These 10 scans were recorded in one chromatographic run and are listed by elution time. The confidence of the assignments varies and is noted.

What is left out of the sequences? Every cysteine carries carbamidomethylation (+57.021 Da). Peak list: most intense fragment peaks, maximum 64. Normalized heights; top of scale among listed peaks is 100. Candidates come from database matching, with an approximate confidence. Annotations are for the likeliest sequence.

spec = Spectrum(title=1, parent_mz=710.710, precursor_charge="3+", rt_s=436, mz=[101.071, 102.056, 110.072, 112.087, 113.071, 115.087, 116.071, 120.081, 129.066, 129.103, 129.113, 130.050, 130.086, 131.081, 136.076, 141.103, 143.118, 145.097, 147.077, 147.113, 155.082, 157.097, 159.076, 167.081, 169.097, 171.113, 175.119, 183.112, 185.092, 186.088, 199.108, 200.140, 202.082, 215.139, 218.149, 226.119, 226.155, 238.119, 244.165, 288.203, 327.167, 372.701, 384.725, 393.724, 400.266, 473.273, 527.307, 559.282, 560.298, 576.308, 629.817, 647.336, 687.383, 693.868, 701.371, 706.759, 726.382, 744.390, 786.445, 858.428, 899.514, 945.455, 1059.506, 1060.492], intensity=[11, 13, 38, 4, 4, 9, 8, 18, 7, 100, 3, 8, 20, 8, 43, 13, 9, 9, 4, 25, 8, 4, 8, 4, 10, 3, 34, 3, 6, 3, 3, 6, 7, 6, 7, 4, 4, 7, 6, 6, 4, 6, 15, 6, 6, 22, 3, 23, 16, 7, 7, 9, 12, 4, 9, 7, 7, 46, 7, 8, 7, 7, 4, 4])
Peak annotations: y1 at 147.113 | y2 at 218.149 | y3++ at 145.097 | y5 at 473.273 | y6 at 560.298 | y7 at 647.336 | y8 at 744.390 | y8++ at 372.701 | y9 at 858.428 | y10 at 945.455 | y11 at 1059.506 | b5 at 559.282 | b6 at 687.383 | b7 at 786.445 | b7++ at 393.724 | b8 at 899.514 | b13++ at 693.868 | y1-H2O at 129.103 | y1-NH3 at 130.086 | y2-H2O at 200.140 | y8-H2O at 726.382 | b7-H2O++ at 384.725 | b10-H2O++ at 527.307 | int(PSAA) at 327.167 | immonium R-NH3 at 112.087 | immonium R at 129.113
Peptide matches:
- SRVTDKVLTANSNPSSPSAAK (0.99)
Elemental formula: C88H152N28O33 | Calculated mass: 2129.1077 Da | Explained intensity: 51% | Bonds covered: 14 of 20 | Species: Homo sapiens

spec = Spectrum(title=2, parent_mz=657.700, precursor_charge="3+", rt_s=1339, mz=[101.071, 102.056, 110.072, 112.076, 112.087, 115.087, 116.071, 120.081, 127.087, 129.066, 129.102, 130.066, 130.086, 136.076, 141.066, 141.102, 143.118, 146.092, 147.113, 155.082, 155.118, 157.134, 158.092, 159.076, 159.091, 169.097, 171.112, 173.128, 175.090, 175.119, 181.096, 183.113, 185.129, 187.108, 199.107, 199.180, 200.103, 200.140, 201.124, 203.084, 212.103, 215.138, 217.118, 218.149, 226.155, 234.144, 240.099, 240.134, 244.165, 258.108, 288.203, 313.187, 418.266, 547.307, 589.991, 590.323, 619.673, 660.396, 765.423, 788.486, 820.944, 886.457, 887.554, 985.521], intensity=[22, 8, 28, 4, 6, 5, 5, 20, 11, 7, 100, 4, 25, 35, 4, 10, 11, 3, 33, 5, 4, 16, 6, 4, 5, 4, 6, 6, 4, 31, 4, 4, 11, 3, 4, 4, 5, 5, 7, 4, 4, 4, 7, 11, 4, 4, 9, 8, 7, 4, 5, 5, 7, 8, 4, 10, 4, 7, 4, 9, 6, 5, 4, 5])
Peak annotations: y1 at 147.113 | y2 at 218.149 | y4 at 418.266 | y5 at 547.307 | y6 at 660.396 | y7 at 788.486 | y8 at 887.554 | y13++ at 765.423 | y16+++ at 619.673 | b2 at 185.129 | b3 at 313.187 | y1-H2O at 129.102 | y1-NH3 at 130.086 | y2-H2O at 200.140 | y2-NH3 at 201.124 | y14-NH3++ at 820.944 | a2 at 157.134 | immonium Q at 101.071 | immonium E at 102.056
Peptide matches:
- LAQQEKQEQVKIESLAK with an M+1 precursor (0.65)
- LAQQ[Deamidated]EKQEQVKIESLAK (0.15)
- LAQQEKQ[Deamidated]EQVKIESLAK (0.05)
Species: Homo sapiens

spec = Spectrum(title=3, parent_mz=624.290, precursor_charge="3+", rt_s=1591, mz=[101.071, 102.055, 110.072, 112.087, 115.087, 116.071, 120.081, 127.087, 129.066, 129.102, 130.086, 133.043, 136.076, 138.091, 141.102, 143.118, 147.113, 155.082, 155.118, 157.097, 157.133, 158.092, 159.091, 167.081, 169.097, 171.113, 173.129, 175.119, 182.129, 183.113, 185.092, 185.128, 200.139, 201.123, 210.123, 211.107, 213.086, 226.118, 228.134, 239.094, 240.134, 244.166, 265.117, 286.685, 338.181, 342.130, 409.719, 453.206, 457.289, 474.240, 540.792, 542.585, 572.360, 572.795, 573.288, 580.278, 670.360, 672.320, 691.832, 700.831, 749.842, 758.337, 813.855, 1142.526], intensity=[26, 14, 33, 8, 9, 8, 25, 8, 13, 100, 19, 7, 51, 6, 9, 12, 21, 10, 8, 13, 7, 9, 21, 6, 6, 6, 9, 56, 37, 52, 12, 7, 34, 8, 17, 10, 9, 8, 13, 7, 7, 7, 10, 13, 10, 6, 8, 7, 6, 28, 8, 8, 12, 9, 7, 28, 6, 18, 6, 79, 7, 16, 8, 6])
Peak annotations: y1 at 175.119 | y4 at 572.360 | y4++ at 286.685 | y6++ at 409.719 | y7++ at 474.240 | y9++ at 580.278 | y11++ at 672.320 | y12++ at 700.831 | b2 at 228.134 | y1-NH3 at 158.092 | y5-NH3 at 670.360 | y9-NH3 at 1142.526 | y12-H2O++ at 691.832 | y14-NH3++ at 813.855 | b2-H2O at 210.123 | b2-NH3 at 211.107 | b3-H2O at 338.181 | b4-H2O at 453.206 | a1 at 101.071 | a2 at 200.139 | int(PDE) at 342.130 | immonium E at 102.055 | immonium R-NH3 at 112.087
Peptide matches:
- QVQN[Deamidated]GPSPDEMDIQRR (0.90)
Elemental formula: C75H123N25O29S | Calculated mass: 1869.8639 Da | Explained intensity: 40% | Bonds covered: 8 of 15 | Species: Homo sapiens

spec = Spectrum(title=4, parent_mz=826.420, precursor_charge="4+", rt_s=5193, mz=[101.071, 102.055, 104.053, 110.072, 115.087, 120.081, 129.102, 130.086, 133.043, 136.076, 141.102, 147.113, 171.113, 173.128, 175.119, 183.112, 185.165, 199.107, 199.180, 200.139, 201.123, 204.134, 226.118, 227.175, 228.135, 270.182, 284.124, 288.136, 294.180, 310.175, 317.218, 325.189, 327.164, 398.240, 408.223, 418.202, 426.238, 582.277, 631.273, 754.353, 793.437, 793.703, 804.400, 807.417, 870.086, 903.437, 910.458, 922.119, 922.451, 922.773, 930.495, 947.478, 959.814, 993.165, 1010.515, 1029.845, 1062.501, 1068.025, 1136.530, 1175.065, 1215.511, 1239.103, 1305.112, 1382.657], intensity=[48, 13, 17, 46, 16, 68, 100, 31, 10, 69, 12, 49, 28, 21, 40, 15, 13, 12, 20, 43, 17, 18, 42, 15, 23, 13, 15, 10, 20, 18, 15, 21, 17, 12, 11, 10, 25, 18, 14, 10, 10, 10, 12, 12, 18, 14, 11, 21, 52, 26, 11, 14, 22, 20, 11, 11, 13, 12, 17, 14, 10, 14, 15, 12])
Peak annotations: y1 at 147.113 | y2 at 310.175 | y18++ at 1010.515 | y21++ at 1175.065 | y22++ at 1239.103 | y23+++ at 870.086 | y25++ at 1382.657 | y25+++ at 922.119 | y26+++ at 959.814 | b2 at 199.107 | b3 at 327.164 | b4 at 426.238 | y1-H2O at 129.102 | y1-NH3 at 130.086 | b4-H2O at 408.223 | a2 at 171.113 | a4 at 398.240 | int(VIG) at 270.182 | int(GVM) at 288.136 | int(PQV) at 325.189 | immonium Q at 101.071 | immonium E at 102.055 | immonium M at 104.053 | immonium C(cam) at 133.043 | immonium Y at 136.076 | y25+++ isotope at 922.451
Peptide matches:
- TPQVIGVMQSQNSSAGNRGPRPLEQVTCYK (0.90)
Elemental formula: C138H228N44O46S2 | Calculated mass: 3301.6296 Da | Explained intensity: 48% | Bonds covered: 10 of 29 | Species: Homo sapiens

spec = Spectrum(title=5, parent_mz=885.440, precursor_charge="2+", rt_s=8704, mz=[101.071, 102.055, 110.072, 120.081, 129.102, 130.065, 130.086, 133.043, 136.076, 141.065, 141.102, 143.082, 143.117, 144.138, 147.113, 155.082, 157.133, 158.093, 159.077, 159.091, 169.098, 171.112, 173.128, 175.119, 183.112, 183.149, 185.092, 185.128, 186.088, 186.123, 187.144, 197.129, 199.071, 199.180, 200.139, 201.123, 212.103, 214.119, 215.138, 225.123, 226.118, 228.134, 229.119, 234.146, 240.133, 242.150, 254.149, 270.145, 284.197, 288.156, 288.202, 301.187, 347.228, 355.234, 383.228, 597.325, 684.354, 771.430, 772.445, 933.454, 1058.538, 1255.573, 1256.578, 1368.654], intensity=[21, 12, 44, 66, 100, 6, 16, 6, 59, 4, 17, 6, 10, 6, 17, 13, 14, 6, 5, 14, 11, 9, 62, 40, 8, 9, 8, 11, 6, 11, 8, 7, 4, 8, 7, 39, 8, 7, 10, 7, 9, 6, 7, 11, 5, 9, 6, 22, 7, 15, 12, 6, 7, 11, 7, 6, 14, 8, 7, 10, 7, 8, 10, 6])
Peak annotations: y1 at 147.113 | y2 at 234.146 | y3 at 347.228 | y5 at 597.325 | y6 at 684.354 | y11 at 1256.578 | b2 at 201.123 | b3 at 288.156 | y1-H2O at 129.102 | y1-NH3 at 130.086 | b2-H2O at 183.112 | b3-H2O at 270.145 | b4-H2O at 383.228 | a2 at 173.128 | immonium E at 102.055 | immonium Y at 136.076
Peptide matches:
- TVSLLDENN[Deamidated]VSSYLSK (0.40)
- TVSLLDEN[Deamidated]NVSSYLSK (0.40)
- TVSLLDENNVSSYLSK with an M+1 precursor (0.20)
Species: Homo sapiens

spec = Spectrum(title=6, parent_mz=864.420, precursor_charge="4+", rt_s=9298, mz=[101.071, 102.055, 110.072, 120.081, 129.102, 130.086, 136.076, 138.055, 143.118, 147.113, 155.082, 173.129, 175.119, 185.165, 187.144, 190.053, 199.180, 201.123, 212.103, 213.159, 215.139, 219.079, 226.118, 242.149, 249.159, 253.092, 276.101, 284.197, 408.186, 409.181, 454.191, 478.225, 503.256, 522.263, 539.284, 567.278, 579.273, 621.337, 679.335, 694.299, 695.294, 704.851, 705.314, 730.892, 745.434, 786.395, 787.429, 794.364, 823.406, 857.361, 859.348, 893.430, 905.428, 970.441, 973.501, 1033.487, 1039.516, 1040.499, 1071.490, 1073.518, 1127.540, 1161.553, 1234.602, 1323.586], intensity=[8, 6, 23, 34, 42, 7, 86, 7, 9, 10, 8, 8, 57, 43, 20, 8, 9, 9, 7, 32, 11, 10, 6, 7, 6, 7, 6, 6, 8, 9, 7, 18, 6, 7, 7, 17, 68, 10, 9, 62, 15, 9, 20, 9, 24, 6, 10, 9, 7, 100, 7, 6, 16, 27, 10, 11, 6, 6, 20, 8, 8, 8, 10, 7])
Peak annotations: y1 at 175.119 | y4 at 478.225 | y5 at 579.273 | y6 at 694.299 | y7 at 857.361 | y8 at 970.441 | y9 at 1071.490 | y18++ at 1033.487 | b2 at 213.159 | b6 at 621.337 | b13++ at 730.892 | b14++ at 787.429 | b17++ at 973.501 | b22-NH3++ at 1234.602 | a2 at 185.165 | int(TI-CO) at 187.144 | int(TI) at 215.139 | int(MS) at 219.079 | int(HD) at 253.092 | int(MSG) at 276.101 | int(VGHD) at 409.181 | immonium Q at 101.071 | immonium E at 102.055 | immonium H at 110.072 | immonium F at 120.081 | immonium Y at 136.076
Peptide matches:
- LVVGHDLKHDFQALKEDMSGYTIYDTSTDR (0.90)
Elemental formula: C151H232N40O51S | Calculated mass: 3453.6511 Da | Explained intensity: 66% | Bonds covered: 13 of 29 | Species: Homo sapiens

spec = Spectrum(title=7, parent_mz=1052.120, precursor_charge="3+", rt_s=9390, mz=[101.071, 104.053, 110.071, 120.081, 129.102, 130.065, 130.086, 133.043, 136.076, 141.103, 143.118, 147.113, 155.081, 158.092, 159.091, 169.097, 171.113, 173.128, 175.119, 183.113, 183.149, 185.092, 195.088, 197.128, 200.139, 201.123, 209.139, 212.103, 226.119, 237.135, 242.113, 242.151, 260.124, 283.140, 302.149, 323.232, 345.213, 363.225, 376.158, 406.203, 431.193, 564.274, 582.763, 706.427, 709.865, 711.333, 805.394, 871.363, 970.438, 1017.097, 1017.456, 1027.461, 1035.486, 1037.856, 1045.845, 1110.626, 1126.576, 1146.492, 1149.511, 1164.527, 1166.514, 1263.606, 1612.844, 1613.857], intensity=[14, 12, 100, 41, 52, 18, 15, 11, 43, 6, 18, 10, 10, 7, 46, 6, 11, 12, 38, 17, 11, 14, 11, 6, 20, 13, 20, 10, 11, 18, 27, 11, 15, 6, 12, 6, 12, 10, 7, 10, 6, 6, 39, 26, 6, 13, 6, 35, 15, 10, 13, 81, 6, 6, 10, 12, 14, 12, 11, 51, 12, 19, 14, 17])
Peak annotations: y1 at 175.119 | y4 at 406.203 | y6 at 564.274 | y7 at 711.333 | y8 at 871.363 | y9 at 970.438 | y10 at 1027.461 | y11 at 1164.527 | y11++ at 582.763 | y12 at 1263.606 | y1-NH3 at 158.092 | y3-NH3 at 302.149 | y11-H2O at 1146.492 | int(HG) at 195.088 | int(VH-CO) at 209.139 | int(VH) at 237.135 | int(PFGE) at 431.193 | immonium M at 104.053 | immonium H at 110.071 | immonium F at 120.081 | immonium C(cam) at 133.043 | immonium W at 159.091
Peptide matches:
- [Acetyl]-MPFGELM[Oxidation]FESSSSCGWVHGVCFSASGSR (0.80)
- [Acetyl]-M[Oxidation]PFGELMFESSSSCGWVHGVCFSASGSR (0.10)
Species: Homo sapiens

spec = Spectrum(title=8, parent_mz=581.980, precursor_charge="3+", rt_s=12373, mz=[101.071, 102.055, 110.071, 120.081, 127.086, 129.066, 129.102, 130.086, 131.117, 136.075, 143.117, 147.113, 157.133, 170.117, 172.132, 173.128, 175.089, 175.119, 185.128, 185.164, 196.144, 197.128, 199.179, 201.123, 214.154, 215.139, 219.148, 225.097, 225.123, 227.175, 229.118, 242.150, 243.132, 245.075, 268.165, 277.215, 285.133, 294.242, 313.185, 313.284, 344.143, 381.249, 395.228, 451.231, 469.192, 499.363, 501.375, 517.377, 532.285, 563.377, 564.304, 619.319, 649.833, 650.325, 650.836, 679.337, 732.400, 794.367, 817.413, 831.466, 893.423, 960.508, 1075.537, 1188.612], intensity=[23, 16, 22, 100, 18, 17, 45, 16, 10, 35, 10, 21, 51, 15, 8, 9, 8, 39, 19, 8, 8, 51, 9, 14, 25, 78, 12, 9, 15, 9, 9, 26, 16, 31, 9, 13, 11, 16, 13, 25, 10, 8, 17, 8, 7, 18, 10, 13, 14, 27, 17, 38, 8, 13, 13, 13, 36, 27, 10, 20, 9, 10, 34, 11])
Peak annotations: y1 at 147.113 | y3 at 395.228 | y4 at 532.285 | y5 at 619.319 | y6 at 732.400 | y7 at 831.466 | y8 at 960.508 | y9 at 1075.537 | y10 at 1188.612 | b2 at 243.132 | y1-H2O at 129.102 | y1-NH3 at 130.086 | y11-H2O++ at 649.833 | y11-NH3++ at 650.325 | b2-H2O at 225.123 | a1 at 102.055 | a2 at 215.139 | int(AIQ) at 313.185 | int(DEV) at 344.143 | immonium Q at 101.071 | immonium H at 110.071 | immonium F at 120.081
Peptide matches:
- ELAIQIDEVLSHFTK with an M+1 precursor (0.65)
- ELAIQ[Deamidated]IDEVLSHFTK (0.25)
Species: Homo sapiens

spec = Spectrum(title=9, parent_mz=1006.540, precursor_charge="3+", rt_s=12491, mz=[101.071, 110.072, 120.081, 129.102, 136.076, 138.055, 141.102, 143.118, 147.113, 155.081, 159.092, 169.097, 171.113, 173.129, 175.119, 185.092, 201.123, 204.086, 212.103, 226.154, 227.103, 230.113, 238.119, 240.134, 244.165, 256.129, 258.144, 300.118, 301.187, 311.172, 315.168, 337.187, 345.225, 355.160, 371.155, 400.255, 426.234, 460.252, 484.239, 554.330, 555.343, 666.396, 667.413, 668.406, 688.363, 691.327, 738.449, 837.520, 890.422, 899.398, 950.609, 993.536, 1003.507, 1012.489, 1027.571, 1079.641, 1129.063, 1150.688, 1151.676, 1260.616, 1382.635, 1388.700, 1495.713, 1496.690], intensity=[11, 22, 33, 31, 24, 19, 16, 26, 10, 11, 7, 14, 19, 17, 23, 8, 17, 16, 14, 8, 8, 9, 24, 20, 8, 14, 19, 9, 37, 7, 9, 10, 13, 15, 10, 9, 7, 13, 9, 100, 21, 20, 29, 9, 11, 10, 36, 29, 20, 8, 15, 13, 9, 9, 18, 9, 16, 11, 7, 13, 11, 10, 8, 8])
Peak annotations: y1 at 147.113 | y2 at 244.165 | y3 at 301.187 | y4 at 400.255 | y6 at 554.330 | y7 at 667.413 | y8 at 738.449 | y9 at 837.520 | y10 at 950.609 | y11 at 1079.641 | y12 at 1150.688 | b2 at 230.113 | y1-H2O at 129.102 | y2-H2O at 226.154 | b2-H2O at 212.103 | b3-NH3 at 300.118 | b4-NH3 at 371.155 | b5-NH3 at 484.239 | b13-H2O at 1382.635 | b14-H2O at 1495.713 | b14-NH3 at 1496.690 | a1 at 101.071 | int(PA-CO) at 141.102 | int(VA-CO) at 143.118 | int(PG) at 155.081 | int(PA) at 169.097 | int(VA) at 171.113 | int(PAS-H2O) at 238.119 | int(ASV-H2O) at 240.134 | int(PAS) at 256.129 | int(ASV) at 258.144 | int(PGVG) at 311.172 | int(PASVA) at 426.234 | immonium H at 110.072 | immonium Y at 136.076
Peptide matches:
- QTSAILQ[Deamidated]QHYGGDIPASVAELVALPGVGPK (0.30)
- QTSAILQQ[Deamidated]HYGGDIPASVAELVALPGVGPK (0.30)
- QTSAILQQHYGGDIPASVAELVALPGVGPK with an M+1 precursor (0.25)
Species: Homo sapiens

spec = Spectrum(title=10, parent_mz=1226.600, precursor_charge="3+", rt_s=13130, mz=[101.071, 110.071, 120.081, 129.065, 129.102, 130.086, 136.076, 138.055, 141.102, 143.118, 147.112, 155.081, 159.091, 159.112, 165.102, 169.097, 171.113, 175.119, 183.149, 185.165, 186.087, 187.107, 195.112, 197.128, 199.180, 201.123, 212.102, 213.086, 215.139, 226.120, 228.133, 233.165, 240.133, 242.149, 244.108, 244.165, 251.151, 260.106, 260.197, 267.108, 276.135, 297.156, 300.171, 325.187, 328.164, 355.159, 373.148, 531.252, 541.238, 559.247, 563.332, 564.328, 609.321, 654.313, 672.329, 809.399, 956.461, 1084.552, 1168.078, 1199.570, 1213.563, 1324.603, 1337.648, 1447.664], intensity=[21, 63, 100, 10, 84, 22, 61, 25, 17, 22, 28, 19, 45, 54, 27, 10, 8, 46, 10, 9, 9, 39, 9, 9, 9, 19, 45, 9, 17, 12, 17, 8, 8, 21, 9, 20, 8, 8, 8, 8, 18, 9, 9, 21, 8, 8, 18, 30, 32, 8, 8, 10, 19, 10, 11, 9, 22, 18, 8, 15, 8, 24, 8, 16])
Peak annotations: y1 at 147.112 | y2 at 260.197 | y5 at 609.321 | y7 at 809.399 | y8 at 956.461 | y9 at 1084.552 | y10 at 1199.570 | b2 at 187.107 | b5 at 559.247 | b6 at 672.329 | y1-H2O at 129.102 | y1-NH3 at 130.086 | b2-H2O at 169.097 | b4-H2O at 355.159 | b5-H2O at 541.238 | b6-H2O at 654.313 | a2 at 159.112 | a5 at 531.252 | int(VT) at 201.123 | int(GW) at 244.108 | int(IH) at 251.151 | int(HE) at 267.108 | int(WI) at 300.171 | int(EGW) at 373.148 | immonium H at 110.071 | immonium F at 120.081 | immonium Y at 136.076 | immonium W at 159.091
Peptide matches:
- SVEGWILFVTGVHEEATEEDIHDKFAEYGEIK (0.90)
Elemental formula: C167H245N39O55 | Calculated mass: 3676.7573 Da | Explained intensity: 58% | Bonds covered: 10 of 31 | Species: Homo sapiens

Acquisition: The sample comes from Homo sapiens. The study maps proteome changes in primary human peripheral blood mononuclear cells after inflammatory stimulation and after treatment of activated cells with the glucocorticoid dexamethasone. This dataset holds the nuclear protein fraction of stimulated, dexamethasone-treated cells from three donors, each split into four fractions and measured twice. Sample details: material: peripheral blood mononuclear cells; treatment: inflammatory stimulation plus dexamethasone; extract: nuclear proteins; method: Q Exactive LC-MS/MS. enzyme=trypsin. The fragments were produced by HCD.